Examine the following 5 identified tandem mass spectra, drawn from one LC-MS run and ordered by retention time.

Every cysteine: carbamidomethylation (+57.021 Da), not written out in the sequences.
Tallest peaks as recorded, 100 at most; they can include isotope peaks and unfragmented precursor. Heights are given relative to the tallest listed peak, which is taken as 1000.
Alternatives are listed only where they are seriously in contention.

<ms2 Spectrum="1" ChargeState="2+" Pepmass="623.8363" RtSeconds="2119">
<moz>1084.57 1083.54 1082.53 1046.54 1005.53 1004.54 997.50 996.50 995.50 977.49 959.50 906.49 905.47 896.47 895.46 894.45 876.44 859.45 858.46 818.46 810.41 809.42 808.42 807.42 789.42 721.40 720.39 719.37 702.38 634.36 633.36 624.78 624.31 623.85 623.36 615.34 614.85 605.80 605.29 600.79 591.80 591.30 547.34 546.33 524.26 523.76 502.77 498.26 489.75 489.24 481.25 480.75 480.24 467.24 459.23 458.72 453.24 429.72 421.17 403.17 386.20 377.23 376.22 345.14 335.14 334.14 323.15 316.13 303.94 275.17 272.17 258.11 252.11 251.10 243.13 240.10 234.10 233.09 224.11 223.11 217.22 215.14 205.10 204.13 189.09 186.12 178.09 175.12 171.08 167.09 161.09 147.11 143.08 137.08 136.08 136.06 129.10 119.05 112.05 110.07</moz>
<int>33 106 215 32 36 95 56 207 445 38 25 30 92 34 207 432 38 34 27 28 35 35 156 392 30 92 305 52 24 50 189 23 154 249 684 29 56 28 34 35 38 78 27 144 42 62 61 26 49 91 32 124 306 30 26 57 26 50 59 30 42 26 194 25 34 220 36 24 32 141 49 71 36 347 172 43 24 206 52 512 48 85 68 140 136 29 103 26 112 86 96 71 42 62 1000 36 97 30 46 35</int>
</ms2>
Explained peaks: y1 (147.11), y6 (719.37), y8 (905.47), y8(2+) (453.24), y9 (1004.54), y9(2+) (502.77), b2 (243.13), y1-H2O (129.10), a2 (215.14), y9 M+1 (1005.53)
Top hit: LEVSVNSDQKK [probable, 90%]
Modifications: none | Elemental formula: C52H91N15O20 | Error: +1.3 ppm | Matched intensity: 7%
Likely interfering peptide: YSTSSSSGLTAGK (2+, m/z 623.30): y2 (204.13), b2 (251.10), y3 (275.17), y4 (376.22), y6 (546.33), y7 (633.36), y8 (720.39), y9 (807.42), y10 (894.45), y11 (995.50), y12 (1082.53)

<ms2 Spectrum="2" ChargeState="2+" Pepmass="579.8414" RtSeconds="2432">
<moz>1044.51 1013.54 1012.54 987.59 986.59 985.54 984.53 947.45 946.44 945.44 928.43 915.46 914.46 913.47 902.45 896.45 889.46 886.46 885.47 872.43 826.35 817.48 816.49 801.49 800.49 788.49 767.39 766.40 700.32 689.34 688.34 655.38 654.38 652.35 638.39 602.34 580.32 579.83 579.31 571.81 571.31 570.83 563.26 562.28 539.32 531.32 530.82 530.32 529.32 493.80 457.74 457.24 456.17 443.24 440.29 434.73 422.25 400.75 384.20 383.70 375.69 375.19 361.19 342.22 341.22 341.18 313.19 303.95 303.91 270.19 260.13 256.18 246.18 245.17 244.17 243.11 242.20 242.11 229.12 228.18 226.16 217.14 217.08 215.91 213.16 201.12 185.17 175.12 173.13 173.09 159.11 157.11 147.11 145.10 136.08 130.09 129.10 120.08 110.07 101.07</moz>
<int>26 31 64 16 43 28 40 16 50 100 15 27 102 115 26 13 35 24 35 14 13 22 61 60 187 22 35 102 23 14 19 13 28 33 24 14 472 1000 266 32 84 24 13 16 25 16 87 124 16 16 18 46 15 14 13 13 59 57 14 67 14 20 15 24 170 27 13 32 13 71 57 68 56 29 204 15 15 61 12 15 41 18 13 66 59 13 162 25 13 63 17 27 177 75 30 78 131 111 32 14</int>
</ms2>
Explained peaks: y1 (147.11), y2 (246.18), y7 (800.49), y7(2+) (400.75), y9 (986.59), y9(2+) (493.80), y10(2+) (529.32), b2 (173.09), b3 (260.13), y1-H2O (129.10), y1-NH3 (130.09), b3-H2O (242.11), b4-H2O (341.18), a2 (145.10), internal-PKVETV (654.38), y7 M+1 (801.49), y9 M+1 (987.59)
Top hit: TASVPKVETVK [secure, 99%]
Modifications: none | Elemental formula: C51H91N13O17 | Error: +2.3 ppm | Matched intensity: 19%

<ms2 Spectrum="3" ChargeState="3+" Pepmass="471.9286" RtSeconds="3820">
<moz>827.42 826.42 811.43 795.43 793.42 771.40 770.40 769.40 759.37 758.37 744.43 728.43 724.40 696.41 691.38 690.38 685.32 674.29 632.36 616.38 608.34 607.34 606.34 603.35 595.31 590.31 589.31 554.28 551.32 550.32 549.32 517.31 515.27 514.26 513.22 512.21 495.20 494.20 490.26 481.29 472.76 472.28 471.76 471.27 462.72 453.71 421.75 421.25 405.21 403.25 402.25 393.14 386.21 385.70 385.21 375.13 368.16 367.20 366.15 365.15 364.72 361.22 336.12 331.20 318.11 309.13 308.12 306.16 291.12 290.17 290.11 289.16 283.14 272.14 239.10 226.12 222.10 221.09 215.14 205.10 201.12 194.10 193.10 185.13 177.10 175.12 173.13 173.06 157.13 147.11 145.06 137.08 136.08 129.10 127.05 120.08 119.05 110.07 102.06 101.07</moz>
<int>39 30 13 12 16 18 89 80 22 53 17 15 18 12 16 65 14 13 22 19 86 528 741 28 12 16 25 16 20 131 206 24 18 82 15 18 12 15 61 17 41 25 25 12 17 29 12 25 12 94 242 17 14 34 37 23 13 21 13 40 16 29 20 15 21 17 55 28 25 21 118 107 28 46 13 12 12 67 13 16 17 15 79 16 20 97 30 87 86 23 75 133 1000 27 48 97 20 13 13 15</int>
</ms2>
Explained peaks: y1 (175.12), y3 (361.22), y4 (490.26), y5 (603.35), y6 (690.38), b4 (514.26), b5(2+) (306.16), b6 (724.40), b7 (811.43), b7-H2O (793.42), a1 (102.06), a6 (696.41), b4 M+1 (515.27), y6 M+1 (691.38)
Top hit: EREVPISLEVSR [probable, 90%]
Modifications: none | Elemental formula: C60H104N18O21 | Error: +1.2 ppm | Matched intensity: 8%

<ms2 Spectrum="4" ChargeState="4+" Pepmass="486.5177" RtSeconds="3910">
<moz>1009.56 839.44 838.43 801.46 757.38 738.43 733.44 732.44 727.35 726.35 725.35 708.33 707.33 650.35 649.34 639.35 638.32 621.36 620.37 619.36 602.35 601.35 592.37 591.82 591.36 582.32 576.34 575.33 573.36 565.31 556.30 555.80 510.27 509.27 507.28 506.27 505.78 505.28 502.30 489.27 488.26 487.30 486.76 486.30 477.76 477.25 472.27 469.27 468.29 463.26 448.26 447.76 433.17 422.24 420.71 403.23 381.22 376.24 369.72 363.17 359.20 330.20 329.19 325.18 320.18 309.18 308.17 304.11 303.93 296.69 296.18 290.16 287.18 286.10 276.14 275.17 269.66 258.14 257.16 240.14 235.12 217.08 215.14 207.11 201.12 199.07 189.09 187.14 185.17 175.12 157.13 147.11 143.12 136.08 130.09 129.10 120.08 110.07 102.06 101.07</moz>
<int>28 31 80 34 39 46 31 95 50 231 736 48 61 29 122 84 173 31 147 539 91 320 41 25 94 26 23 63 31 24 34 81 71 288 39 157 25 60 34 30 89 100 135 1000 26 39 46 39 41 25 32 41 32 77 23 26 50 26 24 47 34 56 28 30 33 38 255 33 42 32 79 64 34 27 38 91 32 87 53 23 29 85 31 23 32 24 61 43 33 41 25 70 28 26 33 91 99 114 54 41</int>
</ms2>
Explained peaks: y1 (175.12), b5 (506.27), b6 (619.36), b7 (732.44), b5-H2O (488.26), b6-H2O (601.35), b8-H2O (801.46), a2 (143.12), immonium Q (101.07), immonium H (110.07), immonium F (120.08), b5-H2O M+1 (489.27), b5 M+1 (507.28), b6-H2O M+1 (602.35), b7 M+1 (733.44)
Top hit: LGPHTILSLFFWDQLR [probable, 90%]
Modifications: none | Elemental formula: C94H139N23O22 | Error: -2.5 ppm | Matched intensity: 21%

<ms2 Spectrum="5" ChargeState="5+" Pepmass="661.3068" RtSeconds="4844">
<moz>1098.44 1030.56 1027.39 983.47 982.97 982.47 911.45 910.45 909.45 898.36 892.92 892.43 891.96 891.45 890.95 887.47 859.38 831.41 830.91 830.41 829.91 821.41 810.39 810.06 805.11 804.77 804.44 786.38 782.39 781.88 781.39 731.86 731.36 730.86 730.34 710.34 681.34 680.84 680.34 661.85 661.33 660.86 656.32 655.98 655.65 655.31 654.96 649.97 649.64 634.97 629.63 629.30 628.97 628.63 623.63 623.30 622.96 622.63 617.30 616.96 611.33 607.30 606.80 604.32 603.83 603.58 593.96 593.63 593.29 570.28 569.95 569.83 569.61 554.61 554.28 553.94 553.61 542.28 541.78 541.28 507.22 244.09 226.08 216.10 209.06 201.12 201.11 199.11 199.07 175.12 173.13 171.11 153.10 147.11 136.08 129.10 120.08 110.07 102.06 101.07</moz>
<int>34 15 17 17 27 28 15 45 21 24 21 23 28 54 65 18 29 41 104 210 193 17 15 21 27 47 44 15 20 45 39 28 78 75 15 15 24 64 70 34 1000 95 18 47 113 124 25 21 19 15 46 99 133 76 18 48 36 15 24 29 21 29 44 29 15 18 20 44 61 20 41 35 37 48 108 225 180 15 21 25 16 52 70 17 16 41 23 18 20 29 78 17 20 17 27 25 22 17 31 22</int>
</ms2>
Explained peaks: y1 (147.11), y5 (623.30), y7 (898.36), y8 (1027.39), y9 (1098.44), b15(3+) (569.61), b16(3+) (593.29), b17(3+) (616.96), b18(2+) (982.47), b18(3+) (655.31), y1-H2O (129.10), immonium Q (101.07), immonium E (102.06), immonium H (110.07), immonium F (120.08), b15(3+) M+1 (569.95), b15(3+) M+2 (570.28), b16(3+) M+1 (593.63), b16(3+) M+2 (593.96), b17(3+) M+1 (617.30), b18(3+) M+1 (655.65), b18(3+) M+2 (655.98), b18(3+) M+3 (656.32), b18(2+) M+1 (982.97), b18(2+) M+2 (983.47)
Top hit: HIDIHPENTHILDGNAADLQAECDAFEEK [probable, 90%]
Modifications: only the fixed ones | Elemental formula: C140H212N40O51S | Error: +0.9 ppm | Matched intensity: 17%

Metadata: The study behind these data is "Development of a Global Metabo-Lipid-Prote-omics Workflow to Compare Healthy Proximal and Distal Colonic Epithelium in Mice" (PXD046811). This one is from Mus musculus. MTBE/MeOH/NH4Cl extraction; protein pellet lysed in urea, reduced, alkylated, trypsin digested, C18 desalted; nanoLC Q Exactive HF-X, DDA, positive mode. The sample: genotype: wild type; health: healthy. Digestion was done with trypsin. Instrument: Q Exactive HF-X, HCD.